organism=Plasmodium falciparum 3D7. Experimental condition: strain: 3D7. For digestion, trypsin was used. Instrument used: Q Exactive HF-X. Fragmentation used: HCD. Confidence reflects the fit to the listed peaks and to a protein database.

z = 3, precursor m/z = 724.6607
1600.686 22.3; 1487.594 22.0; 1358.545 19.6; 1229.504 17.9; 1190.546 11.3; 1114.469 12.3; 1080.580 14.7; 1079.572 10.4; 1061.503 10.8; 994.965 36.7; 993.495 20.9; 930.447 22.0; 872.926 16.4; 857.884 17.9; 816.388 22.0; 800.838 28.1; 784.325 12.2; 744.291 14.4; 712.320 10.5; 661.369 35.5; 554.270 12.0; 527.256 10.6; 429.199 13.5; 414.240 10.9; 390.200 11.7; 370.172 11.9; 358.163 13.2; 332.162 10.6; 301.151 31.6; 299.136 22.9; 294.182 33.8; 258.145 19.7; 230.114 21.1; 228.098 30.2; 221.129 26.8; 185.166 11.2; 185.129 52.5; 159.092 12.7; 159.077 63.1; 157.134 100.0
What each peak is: y2 at 294.182, y4 at 554.270, y6 at 784.325, y9 at 1114.469, y10 at 1229.504, y11 at 1358.545, y12 at 1487.594, y12^2+ at 744.291, y13 at 1600.686, y13^2+ at 800.838, b2 at 159.077, b3-H2O at 228.098, b4-H2O at 299.136, b5-H2O at 370.172, int ASA at 230.114, int ASAA at 301.151
Peptide: SASAAAILEEDDSKDDMEFK (confidence 90%)
Formula: C90H142N22O38S; Error: +1.2 ppm; Observed mass: 2170.960 Da; Residues the ladder does not order: S1-A2, S3-I7, D12-K14, M17-E18, F19-K20